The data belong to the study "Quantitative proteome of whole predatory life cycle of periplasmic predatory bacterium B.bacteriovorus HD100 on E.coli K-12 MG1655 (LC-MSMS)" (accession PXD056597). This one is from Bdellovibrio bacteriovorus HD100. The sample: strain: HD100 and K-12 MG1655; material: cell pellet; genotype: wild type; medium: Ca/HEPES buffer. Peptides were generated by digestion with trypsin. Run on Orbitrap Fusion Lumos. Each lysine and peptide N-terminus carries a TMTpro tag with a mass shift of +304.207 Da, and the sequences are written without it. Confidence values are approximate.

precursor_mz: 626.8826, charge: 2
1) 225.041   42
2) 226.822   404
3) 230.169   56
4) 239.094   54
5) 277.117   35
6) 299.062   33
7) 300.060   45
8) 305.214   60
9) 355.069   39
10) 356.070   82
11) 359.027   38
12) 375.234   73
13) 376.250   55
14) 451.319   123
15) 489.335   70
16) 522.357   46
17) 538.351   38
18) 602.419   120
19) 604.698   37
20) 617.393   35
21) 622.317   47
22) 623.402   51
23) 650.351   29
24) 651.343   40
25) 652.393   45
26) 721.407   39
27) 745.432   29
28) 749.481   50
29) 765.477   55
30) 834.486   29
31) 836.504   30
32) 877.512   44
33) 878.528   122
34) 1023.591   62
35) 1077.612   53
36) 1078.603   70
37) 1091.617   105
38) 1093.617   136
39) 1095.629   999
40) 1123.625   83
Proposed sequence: ALIFEISR
Confidence: high, 98%
Modifications: only the fixed ones
Molecular formula: C52[13C]7H98N12[15N]2O15
Mass error: -0.4 ppm
Backbone bonds with an ion: 5 of 7
Source protein: Uncharacterized protein (Bd2072, Q6MLE0)
Location: 122-129
Observed mass: 1251.751 Da
Labelled peaks:
305.214,tag ion
375.234,y3+
376.250,b1+
489.335,b2+
602.419,b3+
651.343,y5+
749.481,b4+
877.512,y7+
878.528,b5+